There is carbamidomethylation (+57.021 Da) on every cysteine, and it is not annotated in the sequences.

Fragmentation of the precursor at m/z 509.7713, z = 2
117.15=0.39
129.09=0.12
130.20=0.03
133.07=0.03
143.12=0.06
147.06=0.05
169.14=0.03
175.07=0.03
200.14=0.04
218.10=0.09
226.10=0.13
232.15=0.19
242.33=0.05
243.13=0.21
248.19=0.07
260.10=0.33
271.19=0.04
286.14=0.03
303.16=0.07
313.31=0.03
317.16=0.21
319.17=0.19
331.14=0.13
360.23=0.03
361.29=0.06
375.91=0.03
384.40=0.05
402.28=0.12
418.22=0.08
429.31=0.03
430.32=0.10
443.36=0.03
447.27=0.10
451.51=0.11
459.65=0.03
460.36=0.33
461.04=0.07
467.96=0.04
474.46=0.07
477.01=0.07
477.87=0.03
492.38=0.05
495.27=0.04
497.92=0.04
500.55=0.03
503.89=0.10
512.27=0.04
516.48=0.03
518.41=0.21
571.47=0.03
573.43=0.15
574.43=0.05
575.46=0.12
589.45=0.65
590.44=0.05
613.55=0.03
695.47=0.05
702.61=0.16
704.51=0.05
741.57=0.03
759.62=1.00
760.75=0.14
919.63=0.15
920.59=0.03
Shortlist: {"VCGIAAQATK": "99%"}
Modifications: only the fixed ones
Formula: C42H75N13O14S
Calculated monoisotopic mass: 1017.5277 Da
Precursor mass error: +0.3 ppm
Share of listed intensity explained: 62%
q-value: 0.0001
Neutral mass: 1017.528 Da
Order not fixed by the main ion series: none
Fragment assignments: {"y1-H2O+": 129.09, "y1+": 147.06, "a2+": 232.15, "b2-H2O+": 242.33, "y2+": 248.19, "b2+": 260.10, "b3+": 317.16, "y3+": 319.17, "a4+": 402.28, "y4-H2O+": 429.31, "b4+": 430.32, "y4+": 447.27, "y9-H2O++": 451.51, "y9++": 460.36, "y5+": 518.41, "y6-H2O+": 571.47, "y6+": 589.45, "y6+ M+1": 590.44, "y7+": 702.61, "y8-H2O+": 741.57, "y8+": 759.62, "y8+ M+1": 760.75, "y9+": 919.63, "y9+ M+1": 920.59}

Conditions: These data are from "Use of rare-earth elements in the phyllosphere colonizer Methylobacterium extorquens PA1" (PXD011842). The material is from Methylorubrum extorquens PA1. Sample details: strain: PA1; material: bacterial cells. Enzyme: trypsin. The instrument was Orbitrap Fusion, and the fragmentation method was HCD. Fragment masses are of low resolution, good to about 0.5 m/z.